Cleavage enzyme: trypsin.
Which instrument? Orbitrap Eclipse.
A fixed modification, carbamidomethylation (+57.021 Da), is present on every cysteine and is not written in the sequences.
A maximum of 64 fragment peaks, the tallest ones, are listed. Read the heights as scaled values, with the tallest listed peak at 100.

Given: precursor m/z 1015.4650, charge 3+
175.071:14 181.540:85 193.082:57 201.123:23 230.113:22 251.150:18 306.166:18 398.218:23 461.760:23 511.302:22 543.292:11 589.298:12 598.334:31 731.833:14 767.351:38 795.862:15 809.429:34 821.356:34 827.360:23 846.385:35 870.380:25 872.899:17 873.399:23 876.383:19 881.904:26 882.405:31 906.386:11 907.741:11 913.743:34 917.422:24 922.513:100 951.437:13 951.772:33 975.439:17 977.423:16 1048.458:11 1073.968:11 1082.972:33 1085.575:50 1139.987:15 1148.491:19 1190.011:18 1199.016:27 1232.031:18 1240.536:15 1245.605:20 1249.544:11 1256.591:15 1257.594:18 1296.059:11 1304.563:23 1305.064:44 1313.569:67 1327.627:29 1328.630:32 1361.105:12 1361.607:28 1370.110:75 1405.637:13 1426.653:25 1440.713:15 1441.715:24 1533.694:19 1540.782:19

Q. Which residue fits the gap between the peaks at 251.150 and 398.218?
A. The distance between the peaks is 147.068, which fits the residue mass of phenylalanine (F), 147.068.

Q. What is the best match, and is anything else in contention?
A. IHFISPNIYCCGAGTAADTDMTTQLISS 0.99

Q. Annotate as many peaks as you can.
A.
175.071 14 y2-H2O
181.540 85 unknown
193.082 57 y2
201.123 23 internal IS
230.113 22 internal TQ
251.150 18 b2
306.166 18 y3
398.218 23 b3
461.760 23 b8++
511.302 22 b4
543.292 11 b9++
589.298 12 unknown
598.334 31 b5
731.833 14 b12++
767.351 38 b13++
795.862 15 b14++
809.429 34 b7
821.356 34 unknown
827.360 23 unknown
846.385 35 b15++
870.380 25 unknown
872.899 17 b16-H2O++
873.399 23 b16-H2O++ isotope
876.383 19 unknown
881.904 26 b16++
882.405 31 b16++ isotope
906.386 11 unknown
907.741 11 unknown
913.743 34 unknown
917.422 24 b17++
922.513 100 b8
951.437 13 unknown
951.772 33 unknown
975.439 17 unknown
977.423 16 unknown
1048.458 11 unknown
1073.968 11 b20-H2O++
1082.972 33 b20++
1085.575 50 b9
1139.987 15 b21-NH3++
1148.491 19 b21++
1190.011 18 b22-H2O++
1199.016 27 b22++
1232.031 18 unknown
1240.536 15 b23-H2O++
1245.605 20 b10
1249.544 11 b23++
1256.591 15 unknown
1257.594 18 unknown
1296.059 11 unknown
1304.563 23 b24-H2O++
1305.064 44 b24-NH3++
1313.569 67 b24++
1327.627 29 unknown
1328.630 32 unknown
1361.105 12 b25-H2O++
1361.607 28 b25-NH3++
1370.110 75 b25++
1405.637 13 b11
1426.653 25 b26++
1440.713 15 unknown
1441.715 24 unknown
1533.694 19 b13
1540.782 19 unknown

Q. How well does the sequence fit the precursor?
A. Theory gives m/z 1015.4648; the error is then +0.2 ppm.

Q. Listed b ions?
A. b2, b3, b4, b5, b7, b8, b9, b10, b11, b12, b13, b14, b15, b16, b17, b20, b21, b22, b23, b24, b25 and b26.

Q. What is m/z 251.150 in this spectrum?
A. That's b2 at m/z 251.150, in other words the first 2 residues (IH), charge 1+.

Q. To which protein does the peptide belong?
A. Proteasome subunit beta type-7 (PSMB7, Q99436), residues 77 to 104.